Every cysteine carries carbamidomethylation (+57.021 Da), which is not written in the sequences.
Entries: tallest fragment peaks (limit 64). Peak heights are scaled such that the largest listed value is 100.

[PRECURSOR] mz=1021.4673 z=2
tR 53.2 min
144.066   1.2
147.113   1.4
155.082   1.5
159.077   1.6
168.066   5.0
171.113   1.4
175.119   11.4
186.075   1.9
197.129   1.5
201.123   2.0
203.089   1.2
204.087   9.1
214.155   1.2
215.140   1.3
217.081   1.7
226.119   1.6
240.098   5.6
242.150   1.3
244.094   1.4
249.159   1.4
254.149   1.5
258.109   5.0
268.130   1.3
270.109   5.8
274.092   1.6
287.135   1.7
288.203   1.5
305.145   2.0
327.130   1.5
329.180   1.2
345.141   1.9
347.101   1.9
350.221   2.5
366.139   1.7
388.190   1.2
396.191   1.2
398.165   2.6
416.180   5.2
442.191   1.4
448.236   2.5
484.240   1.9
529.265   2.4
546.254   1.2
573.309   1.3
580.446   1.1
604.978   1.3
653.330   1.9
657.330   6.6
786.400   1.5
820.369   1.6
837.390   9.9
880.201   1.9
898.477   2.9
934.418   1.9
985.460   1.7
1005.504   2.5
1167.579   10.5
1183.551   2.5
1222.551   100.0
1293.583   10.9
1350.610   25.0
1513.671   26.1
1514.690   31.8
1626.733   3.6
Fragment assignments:
- y1 +R, 175.119
- y2 +L, 288.203
- y3 +C, 448.236
- y6 +PYE, 837.390
- y10, 1222.551
- y11 +A, 1293.583
- y12 +G, 1350.610
- y13 +Y, 1513.671
- y14 +I, 1626.733
- b2 +AS, 159.077
- b4 +EQ, 416.180
- b5 +I, 529.265
- b8 +YGA, 820.369
- y7-NH3, 934.418
- b3-H2O, 270.109
- b4-H2O, 398.165
- internal QI-CO, 214.155
- internal SE, 217.081
- internal GAP, 226.119
- internal EQ-H2O, 240.098
- internal QI, 242.150
- internal EQ, 258.109
- internal SEQ-H2O, 327.130
- internal SEQ, 345.141
Likeliest peptide: ASEQIYGAPSSNPYECLR
How sure: near certain
Calculated mass: 2040.9211 Da; Cleavages seen: 10 of 17; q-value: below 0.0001; Observed mass: 2040.920 Da; Order not fixed by the main ion series: A1-S2, E3-Q4, P9-N12, P13-E15

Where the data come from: Organism(s): Ovis aries. The sample: material: primary lymphatic muscle cells (cultured); medium: DMEM high glucose with 10% fetal bovine serum; pooling: cells pooled from three sheep by leg of origin. Digestion enzyme: trypsin. The experiment used Q Exactive as its mass spectrometer.